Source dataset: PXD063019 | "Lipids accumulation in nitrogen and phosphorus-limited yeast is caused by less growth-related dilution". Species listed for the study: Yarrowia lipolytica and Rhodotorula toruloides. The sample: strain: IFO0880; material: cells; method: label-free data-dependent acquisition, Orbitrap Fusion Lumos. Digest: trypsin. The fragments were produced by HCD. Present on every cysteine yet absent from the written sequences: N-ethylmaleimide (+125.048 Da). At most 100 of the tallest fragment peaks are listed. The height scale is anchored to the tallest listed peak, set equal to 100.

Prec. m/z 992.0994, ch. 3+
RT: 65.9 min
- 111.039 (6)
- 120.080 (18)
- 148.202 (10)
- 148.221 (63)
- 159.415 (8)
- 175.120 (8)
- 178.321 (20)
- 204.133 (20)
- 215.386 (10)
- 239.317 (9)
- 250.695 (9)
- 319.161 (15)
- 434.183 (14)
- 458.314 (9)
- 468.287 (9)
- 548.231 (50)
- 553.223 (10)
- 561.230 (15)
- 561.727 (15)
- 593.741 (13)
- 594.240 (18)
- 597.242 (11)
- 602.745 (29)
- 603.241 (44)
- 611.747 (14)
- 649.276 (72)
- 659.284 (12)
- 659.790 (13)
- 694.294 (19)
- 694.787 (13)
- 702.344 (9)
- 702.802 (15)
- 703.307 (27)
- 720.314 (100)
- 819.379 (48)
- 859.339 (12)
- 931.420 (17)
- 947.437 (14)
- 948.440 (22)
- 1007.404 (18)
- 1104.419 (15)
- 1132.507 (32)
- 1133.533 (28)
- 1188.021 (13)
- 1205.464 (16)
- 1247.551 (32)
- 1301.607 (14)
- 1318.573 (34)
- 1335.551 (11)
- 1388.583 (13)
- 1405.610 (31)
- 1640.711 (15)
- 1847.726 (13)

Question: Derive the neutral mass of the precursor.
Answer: 2973.276 Da, where the mass equals 3 times (m/z − 1.00728).

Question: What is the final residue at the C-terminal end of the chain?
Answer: It is lysine (K).

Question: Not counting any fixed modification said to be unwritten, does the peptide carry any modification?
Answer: No.

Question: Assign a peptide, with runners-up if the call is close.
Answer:
1. QQGHYFDMNTLSFSADGQQVATGGDDGK (very strong, 99%)

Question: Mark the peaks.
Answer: 120.08 -> immonium F; 204.13 -> y2; 319.16 -> y3; 434.18 -> y4; 548.23 -> y6; 561.23 -> b9 2+; 561.73 -> b9 2+ 13C; 597.24 -> b5-NH3; 602.75 -> b10-H2O 2+; 603.24 -> b10-NH3 2+; 611.75 -> b10 2+; 649.28 -> y7; 659.28 -> b11-H2O 2+; 659.79 -> y14 2+; 694.29 -> y15-H2O 2+; 694.79 -> y15-NH3 2+; 702.80 -> b12-H2O 2+; 703.31 -> y15 2+; 720.31 -> y8; 819.38 -> y9; 859.34 -> b7-NH3; 947.44 -> y10; 1007.40 -> b8; 1104.42 -> b9-NH3; 1132.51 -> y12; 1205.46 -> b10-NH3; 1247.55 -> y13; 1318.57 -> y14; 1335.55 -> b11; 1388.58 -> y15-NH3; 1405.61 -> y15